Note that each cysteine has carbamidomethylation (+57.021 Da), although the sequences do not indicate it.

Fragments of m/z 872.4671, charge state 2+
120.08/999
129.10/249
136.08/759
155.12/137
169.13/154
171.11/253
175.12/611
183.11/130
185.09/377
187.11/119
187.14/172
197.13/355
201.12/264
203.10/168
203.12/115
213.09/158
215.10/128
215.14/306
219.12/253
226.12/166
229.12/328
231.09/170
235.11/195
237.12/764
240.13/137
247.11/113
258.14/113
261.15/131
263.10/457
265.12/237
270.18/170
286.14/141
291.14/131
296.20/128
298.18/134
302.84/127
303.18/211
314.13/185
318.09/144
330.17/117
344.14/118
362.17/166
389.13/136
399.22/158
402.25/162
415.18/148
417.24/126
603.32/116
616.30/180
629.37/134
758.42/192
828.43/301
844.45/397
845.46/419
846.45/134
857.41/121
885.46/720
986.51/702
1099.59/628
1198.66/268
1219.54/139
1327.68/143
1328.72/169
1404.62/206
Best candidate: LTTTEVLTGPQWLER
Confidence in the match: 99%
Also possible: none in contention
PTMs: none; Molecular formula: C78H126N20O25; Calculated monoisotopic mass: 1742.9203 Da; Intensity explained: 31%; Cleavages seen: 9 of 14; Neutral mass: 1742.920 Da; Residues whose order the peaks leave open: L1-T2, T3-E5, P10-Q11, L13-E14
Annotated peaks:
* 175.12 = y1
* 603.32 = y4
* 828.43 = y6
* 885.46 = y7
* 986.51 = y8
* 1099.59 = y9
* 1198.66 = y10
* 215.14 = b2
* 758.42 = b7
* 1327.68 = b12
* 197.13 = b2-H2O
* 298.18 = b3-H2O
* 399.22 = b4-H2O
* 187.14 = a2
* 330.17 = internal TEV

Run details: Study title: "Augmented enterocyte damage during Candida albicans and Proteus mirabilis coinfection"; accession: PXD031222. The study's record names Candida albicans and Proteus mirabilis HI4320. Sample conditions: strain: HI4320; medium: KBM cell culture medium; treatment: none (unconditioned medium); time: 5 h. The protein sample was treated with trypsin for digestion. Measured on Q Exactive HF.